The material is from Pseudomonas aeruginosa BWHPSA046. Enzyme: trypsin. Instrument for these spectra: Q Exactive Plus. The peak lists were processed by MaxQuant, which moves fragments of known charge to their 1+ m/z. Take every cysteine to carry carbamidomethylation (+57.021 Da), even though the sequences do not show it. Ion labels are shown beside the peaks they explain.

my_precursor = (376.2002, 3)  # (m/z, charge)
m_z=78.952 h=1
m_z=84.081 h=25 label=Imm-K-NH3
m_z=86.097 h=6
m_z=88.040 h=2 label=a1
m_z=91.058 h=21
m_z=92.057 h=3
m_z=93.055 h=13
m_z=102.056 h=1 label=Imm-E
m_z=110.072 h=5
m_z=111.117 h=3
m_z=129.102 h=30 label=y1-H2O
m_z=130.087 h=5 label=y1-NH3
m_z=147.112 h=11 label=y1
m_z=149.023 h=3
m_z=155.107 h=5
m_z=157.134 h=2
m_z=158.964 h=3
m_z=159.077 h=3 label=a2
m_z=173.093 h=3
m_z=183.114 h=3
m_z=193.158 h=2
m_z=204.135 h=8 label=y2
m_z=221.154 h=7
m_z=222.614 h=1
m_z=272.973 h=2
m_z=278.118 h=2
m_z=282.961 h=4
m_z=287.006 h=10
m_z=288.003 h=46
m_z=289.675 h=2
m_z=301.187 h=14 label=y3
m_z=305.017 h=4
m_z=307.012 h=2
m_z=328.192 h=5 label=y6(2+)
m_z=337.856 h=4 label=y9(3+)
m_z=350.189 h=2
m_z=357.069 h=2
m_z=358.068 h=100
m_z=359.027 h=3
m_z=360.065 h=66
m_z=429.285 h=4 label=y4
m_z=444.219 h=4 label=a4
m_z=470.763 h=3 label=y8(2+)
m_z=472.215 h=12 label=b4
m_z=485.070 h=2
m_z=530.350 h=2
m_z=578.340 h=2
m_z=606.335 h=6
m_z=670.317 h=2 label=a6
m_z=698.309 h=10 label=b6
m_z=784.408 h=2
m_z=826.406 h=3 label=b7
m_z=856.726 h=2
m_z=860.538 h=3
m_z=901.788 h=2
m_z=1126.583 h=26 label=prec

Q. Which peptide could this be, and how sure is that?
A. DAREPEKPGK (confidence 0.99)